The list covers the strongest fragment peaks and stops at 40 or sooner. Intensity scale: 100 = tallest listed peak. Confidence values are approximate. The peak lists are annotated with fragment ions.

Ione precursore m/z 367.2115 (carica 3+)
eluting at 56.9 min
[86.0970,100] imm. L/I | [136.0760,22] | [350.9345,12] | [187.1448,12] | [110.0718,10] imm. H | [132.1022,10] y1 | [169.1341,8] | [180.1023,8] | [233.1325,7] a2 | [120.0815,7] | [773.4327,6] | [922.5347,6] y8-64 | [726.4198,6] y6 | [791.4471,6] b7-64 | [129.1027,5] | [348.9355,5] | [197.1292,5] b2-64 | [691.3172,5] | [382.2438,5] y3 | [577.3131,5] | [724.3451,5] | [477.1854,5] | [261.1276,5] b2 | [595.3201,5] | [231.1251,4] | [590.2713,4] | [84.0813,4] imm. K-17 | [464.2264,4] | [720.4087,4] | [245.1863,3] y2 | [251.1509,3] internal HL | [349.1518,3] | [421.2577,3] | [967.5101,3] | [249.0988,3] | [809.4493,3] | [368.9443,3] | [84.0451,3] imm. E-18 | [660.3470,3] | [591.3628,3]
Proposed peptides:
1. IM(+15.99)LSEKHLI, 90%
Modifications: oxidation on M2
Formula: C49H86N12O14S
Mass error: +1.8 ppm
Intensity explained: 54%
Bonds covered: 5 of 8
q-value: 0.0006
Protein: SH3KBP1-binding protein 1 (SHKBP1, Q8TBC3)
Taxon: Homo sapiens
Observed mass: 1098.613 Da

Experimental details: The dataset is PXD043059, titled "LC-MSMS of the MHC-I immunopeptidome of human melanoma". Sample organism: Homo sapiens. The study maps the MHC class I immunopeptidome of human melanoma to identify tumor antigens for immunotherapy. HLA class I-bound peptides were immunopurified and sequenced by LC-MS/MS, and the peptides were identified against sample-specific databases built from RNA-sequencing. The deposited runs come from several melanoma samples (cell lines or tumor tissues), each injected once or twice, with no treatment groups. Sample conditions: extract: MHC class I immunoprecipitated peptides. There was no protease digestion in this experiment. MS used: orbitrap.